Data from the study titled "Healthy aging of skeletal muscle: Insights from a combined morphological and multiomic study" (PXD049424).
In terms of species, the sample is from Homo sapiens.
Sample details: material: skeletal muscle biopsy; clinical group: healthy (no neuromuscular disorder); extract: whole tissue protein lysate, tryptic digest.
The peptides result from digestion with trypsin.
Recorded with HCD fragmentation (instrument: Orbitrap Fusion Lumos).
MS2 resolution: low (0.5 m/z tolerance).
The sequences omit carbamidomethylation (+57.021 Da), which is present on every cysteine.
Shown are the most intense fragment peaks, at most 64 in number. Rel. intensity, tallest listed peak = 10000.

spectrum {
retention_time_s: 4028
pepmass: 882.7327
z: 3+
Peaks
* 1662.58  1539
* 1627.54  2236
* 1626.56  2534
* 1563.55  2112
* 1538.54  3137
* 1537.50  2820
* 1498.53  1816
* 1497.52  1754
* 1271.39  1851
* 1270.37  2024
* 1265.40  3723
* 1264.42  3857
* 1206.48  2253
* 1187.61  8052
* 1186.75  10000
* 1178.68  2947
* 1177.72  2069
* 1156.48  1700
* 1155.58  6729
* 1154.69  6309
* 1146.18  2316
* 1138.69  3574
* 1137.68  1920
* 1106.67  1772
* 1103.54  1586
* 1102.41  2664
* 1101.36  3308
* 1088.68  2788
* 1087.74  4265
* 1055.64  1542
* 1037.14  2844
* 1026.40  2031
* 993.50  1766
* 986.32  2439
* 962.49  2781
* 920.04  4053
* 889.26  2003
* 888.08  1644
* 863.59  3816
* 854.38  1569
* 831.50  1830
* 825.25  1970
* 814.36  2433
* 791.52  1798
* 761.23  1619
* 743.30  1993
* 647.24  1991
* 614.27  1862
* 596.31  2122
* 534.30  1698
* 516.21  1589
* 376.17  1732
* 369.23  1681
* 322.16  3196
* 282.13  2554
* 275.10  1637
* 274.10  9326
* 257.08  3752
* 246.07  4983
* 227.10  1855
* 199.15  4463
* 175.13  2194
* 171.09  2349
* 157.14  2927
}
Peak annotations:
175.13: y1
322.16: y2
614.27: y4
761.23: y5
889.26: y6
1026.40: y7
1155.58: y8
1270.37: y9
1498.53: y11
814.36: y12++
863.59: y13++
1087.74: y17++
1138.69: y18++
1186.75: y19++
274.10: b2
157.14: y1-H2O
596.31: y4-H2O
743.30: y5-H2O
246.07: a2
1156.48: y8 iso1
1271.39: y9 iso1
Proposed sequence: LCPTTSFLVEN(+0.98)LDEHQM(+15.99)YEFR (prob. 0.55)